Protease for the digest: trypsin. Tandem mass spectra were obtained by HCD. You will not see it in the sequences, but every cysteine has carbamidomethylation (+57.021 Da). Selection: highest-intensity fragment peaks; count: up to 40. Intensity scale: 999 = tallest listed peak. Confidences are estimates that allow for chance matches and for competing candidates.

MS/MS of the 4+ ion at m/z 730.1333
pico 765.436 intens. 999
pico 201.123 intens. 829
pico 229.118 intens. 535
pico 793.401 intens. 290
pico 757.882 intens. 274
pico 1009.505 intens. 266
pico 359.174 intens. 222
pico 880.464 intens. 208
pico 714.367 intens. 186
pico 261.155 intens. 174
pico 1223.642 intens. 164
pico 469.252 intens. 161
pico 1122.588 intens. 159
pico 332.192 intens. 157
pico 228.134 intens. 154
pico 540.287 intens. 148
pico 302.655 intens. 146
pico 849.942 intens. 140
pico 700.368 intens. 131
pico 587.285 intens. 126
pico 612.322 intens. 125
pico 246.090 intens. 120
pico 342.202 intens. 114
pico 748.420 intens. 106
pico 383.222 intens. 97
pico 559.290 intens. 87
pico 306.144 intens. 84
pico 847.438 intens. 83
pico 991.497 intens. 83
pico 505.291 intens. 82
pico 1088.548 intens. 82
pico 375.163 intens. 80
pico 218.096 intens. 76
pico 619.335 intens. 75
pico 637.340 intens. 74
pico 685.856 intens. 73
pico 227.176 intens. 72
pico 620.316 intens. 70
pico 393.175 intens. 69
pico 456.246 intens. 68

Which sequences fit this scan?
DLINMLFSTALLASGFTLEDPKAHANK [almost certain, 99%]

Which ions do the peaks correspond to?
y2 261.16; y3 332.19; y4 469.25; y5 540.29; y7 765.44; y7++ 383.22; y8 880.46; y9 1009.51; y10 1122.59; y11 1223.64; y11++ 612.32; y12++ 685.86; y13++ 714.37; y14++ 757.88; y15++ 793.40; y16++ 849.94; b2 229.12; b3 342.20; b4 456.25; b5 587.29; b6 700.37; b7 847.44; y9-H2O 991.50; b10-H2O 1088.55; a2 201.12; a5 559.29; int(NM-CO) 218.10; int(LI) 227.18; int(IN) 228.13; int(NM) 246.09; int(GFT) 306.14; int(INM) 359.17; int(SGFT) 393.18; int(PKAHA) 505.29; int(PKAHAN) 619.34

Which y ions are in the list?
y2, y3, y4, y5, y7, y8, y9, y10, y11, y12, y13, y14, y15 and y16.